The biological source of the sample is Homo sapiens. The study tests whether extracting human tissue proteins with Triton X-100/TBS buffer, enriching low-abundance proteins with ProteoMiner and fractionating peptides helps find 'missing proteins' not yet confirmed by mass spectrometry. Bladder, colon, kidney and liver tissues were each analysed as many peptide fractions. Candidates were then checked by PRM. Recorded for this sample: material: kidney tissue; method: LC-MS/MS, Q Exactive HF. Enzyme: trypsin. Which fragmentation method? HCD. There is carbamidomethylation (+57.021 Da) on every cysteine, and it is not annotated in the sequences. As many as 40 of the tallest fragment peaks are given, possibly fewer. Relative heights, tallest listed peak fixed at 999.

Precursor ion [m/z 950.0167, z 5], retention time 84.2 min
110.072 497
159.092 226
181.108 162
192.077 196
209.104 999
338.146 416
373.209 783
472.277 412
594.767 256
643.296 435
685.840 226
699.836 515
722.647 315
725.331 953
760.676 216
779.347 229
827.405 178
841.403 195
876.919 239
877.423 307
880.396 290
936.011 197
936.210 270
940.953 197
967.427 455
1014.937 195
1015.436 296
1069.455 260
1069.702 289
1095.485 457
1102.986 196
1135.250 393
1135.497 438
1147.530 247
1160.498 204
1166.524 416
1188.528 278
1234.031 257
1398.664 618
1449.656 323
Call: AHEAEMWEVHFHPSNPEHLFTCSEDGSLWHWDASTDVPEK picked at isotope +1
Probability: 60%
Marked peaks: b2 (209.104), y3 (373.209), immonium H (110.072), b3 (338.146), y4 (472.277), b18 3+ (722.647), b17 2+ M+1 (1015.436), y21 2+ (1234.031), y10 (1147.530), immonium W (159.092), y20 2+ (1160.498), b17 2+ (1014.937), a2 (181.108)